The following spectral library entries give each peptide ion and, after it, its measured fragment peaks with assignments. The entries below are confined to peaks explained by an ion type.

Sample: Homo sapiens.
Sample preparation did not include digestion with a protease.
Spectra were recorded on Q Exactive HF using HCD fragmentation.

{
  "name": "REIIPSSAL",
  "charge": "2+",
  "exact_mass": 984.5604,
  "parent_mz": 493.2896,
  "data": [[86.097, 100, "Imm-L/I"], [512.320, 98, "b4"], [132.102, 76, "y1"], [70.066, 59, "Imm-P"], [765.426, 36, "b7-H2O"], [203.139, 34, "y2"], [783.437, 24, "b7"], [484.325, 23, "a4"], [854.474, 19, "b8"], [159.077, 18, "SA internal"], [826.479, 16, "a8"], [254.114, 14, "PSS-H2O internal"], [474.257, 13, "y5"], [678.394, 12, "b6-H2O"], [399.235, 11, "b3"], [696.404, 10, "b6"], [755.441, 9, "a7"], [131.082, 8, "SA-CO internal"], [305.190, 8, "b5++"], [102.056, 7, "Imm-E"], [84.045, 7, "Imm-E-H2O"], [185.092, 6, "PS internal"], [343.162, 6, "PSSA internal"], [383.217, 6, "b7-H2O++"], [668.410, 5, "a6"], [167.082, 5, "PS-H2O internal"], [272.125, 4, "PSS internal"], [157.097, 4, "PS-CO internal"], [339.701, 4, "b6-H2O++"], [371.241, 3, "a3"], [290.172, 3, "y3"], [185.129, 3, "y2-H2O"], [256.664, 3, "b4++"], [286.152, 2, "b2"]]
}
Confidence: very high

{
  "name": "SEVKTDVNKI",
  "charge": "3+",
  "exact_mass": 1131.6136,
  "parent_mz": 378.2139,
  "data": [[84.081, 100, "Imm-K-NH3"], [86.097, 40, "Imm-L/I"], [189.087, 38, "a2"], [217.082, 18, "b2"], [132.102, 12, "y1"], [689.383, 9, "y6"], [426.235, 8, "b4-H2O"], [260.197, 8, "y2"], [409.243, 8, "y7++"], [102.055, 7, "Imm-E"], [374.239, 6, "y3"], [444.245, 6, "b4"], [458.777, 6, "y8++"], [101.108, 5, "Imm-K"], [84.045, 5, "Imm-E-H2O"], [672.356, 5, "y6-NH3"], [473.308, 4, "y4"], [87.056, 4, "Imm-N"]]
}
Confidence: very high

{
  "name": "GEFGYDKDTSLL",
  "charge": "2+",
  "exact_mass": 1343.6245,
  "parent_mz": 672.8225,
  "data": [[120.081, 100, "Imm-F"], [132.102, 49, "y1"], [187.072, 40, "b2"], [159.077, 31, "a2"], [245.186, 25, "y2"], [136.076, 21, "Imm-Y"], [1100.454, 19, "b10"], [1082.444, 18, "b10-H2O"], [173.129, 15, "SL-CO internal"], [201.124, 11, "SL internal"], [1011.501, 11, "y9"], [791.414, 8, "y7"], [205.098, 7, "FG internal"], [102.056, 7, "Imm-E"], [483.189, 7, "FGYD internal"], [244.129, 6, "DK internal"], [391.161, 6, "b4"], [334.140, 6, "b3"], [954.480, 5, "y8"], [1158.572, 4, "y10"], [217.082, 4, "DT internal"], [676.389, 4, "y6"], [554.225, 3, "b5"], [526.230, 3, "a5"], [912.372, 3, "b8"], [894.363, 3, "b8-H2O"], [1213.539, 3, "b11"], [177.102, 3, "FG-CO internal"], [1013.422, 3, "b9"], [993.491, 3, "y9-H2O"]]
}
Confidence: very high

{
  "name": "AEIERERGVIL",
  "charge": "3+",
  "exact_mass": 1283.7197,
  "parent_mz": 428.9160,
  "data": [[542.828, 100, "y9++"], [520.779, 81, "b9++"], [132.102, 80, "y1"], [173.092, 55, "a2"], [607.350, 46, "y10++"], [471.243, 35, "b8++"], [577.321, 33, "b10++"], [201.087, 28, "b2"], [102.055, 26, "Imm-E"], [486.286, 24, "y8++"], [598.344, 17, "y10-H2O++"], [421.765, 7, "y7++"], [245.187, 7, "y2"], [442.733, 6, "b7++"], [477.282, 6, "y8-H2O++"]]
}
Confidence: very high